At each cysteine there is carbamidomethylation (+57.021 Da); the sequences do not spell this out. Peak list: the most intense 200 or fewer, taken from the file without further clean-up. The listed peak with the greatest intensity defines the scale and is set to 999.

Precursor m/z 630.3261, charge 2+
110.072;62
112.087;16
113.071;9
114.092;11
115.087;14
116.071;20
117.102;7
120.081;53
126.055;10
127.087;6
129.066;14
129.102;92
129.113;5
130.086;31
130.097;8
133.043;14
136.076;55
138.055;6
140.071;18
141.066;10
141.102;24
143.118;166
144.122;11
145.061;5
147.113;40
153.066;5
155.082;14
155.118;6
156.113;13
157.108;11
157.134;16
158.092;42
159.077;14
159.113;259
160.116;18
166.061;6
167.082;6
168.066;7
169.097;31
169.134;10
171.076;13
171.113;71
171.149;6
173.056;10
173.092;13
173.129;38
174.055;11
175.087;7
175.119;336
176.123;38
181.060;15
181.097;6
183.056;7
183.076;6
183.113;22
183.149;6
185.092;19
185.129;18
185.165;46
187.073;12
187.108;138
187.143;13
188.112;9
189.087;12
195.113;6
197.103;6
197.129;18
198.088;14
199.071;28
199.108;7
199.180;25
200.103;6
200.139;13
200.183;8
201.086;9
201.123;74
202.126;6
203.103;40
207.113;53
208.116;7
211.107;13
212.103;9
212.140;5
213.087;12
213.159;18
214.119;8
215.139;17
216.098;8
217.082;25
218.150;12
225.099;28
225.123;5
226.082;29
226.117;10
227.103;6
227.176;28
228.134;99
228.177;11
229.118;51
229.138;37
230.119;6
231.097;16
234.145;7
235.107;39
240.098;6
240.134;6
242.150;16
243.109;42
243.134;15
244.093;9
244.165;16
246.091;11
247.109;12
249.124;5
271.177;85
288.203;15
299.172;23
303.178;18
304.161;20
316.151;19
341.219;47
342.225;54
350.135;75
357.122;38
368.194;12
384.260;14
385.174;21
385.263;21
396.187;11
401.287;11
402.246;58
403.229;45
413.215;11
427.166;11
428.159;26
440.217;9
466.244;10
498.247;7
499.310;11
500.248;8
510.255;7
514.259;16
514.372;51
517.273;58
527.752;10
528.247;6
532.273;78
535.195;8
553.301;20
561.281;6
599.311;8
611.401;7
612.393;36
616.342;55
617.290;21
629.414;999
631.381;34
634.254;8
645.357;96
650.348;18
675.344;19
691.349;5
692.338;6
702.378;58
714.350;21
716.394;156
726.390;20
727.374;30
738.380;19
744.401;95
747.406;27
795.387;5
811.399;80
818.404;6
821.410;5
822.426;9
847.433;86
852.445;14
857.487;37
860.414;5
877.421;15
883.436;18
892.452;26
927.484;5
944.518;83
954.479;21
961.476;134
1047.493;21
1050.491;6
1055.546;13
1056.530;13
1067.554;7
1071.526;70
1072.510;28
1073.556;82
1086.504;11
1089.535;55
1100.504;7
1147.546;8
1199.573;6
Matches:
1. AVQNMAIEVER [0.99]
PTMs: none; Chemical formula: C52H90N16O18S; Mass error: +2.9 ppm; Explained intensity: 25%; Backbone bonds with an ion: 9 of 10; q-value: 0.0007; Protein's organism: Spodoptera frugiperda; Measured neutral mass: 1258.638 Da
Interpreted peaks: imm(R-NH3) (112.09), imm(R) (129.11), a2 (143.12), a2 isotope (144.12), y1-H2O (157.11), y1-NH3 (158.09), b2 (171.11), y1 (175.12), y1 isotope (176.12), a3 (271.18), b3 (299.17), y2 (304.16), b4-NH3 (396.19), y3 (403.23), b4 (413.22), y4-H2O (514.26), y4 (532.27), y5 (645.36), y6 (716.39), y7 (847.43), y8 (961.48), y9-H2O (1071.53), y9-NH3 (1072.51), y9 (1089.54)

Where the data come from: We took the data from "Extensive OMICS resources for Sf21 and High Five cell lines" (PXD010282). Species listed for the study: Spodoptera frugiperda and Trichoplusia ni. Sample details: strain: Sf21; material: cells; extract: tryptic peptides, high pH reversed-phase prefractionated; method: MaxQuant Andromeda peak list, HCD FTMS. Protease used: trypsin. Processing: isotope clusters collapsed and converted to charge 1; other peaks left as measured.